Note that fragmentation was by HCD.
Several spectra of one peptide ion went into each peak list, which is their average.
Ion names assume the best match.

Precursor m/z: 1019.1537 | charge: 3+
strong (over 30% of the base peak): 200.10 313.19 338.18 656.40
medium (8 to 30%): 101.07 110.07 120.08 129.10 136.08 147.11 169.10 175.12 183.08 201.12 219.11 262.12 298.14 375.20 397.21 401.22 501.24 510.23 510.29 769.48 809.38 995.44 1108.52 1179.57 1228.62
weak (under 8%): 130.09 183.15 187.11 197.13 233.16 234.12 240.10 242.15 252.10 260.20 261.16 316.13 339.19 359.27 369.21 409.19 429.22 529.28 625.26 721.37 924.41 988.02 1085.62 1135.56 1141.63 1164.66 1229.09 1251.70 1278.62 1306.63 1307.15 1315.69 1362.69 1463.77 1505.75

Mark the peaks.
y1 at 175.12, y2 at 338.18, y4 at 510.23, y5 at 625.26, y7 at 809.38, y8 at 924.41, y9 at 995.44, y10 at 1108.52, y11 at 1179.57, y21++ at 1135.56, y25++ at 1306.63, b2 at 187.11, b5 at 501.24, b2-H2O at 169.10, b3-H2O at 298.14, int. QAI at 313.19, imm Q at 101.07, imm Y at 136.08, y2 13C at 339.19, y25++ 13C at 1307.15

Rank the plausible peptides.
1) VSEQGVGELTASTPLQEQAIADALDGDYR with a sodium ion in place of a proton (+21.982 Da); the site is not settled (99%)

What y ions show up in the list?
y1, y2, y4, y5, y7, y8, y9, y10, y11, y21 and y25.

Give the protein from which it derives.
Uncharacterized protein YfeY (yfeY, P76537), residues 41 to 69.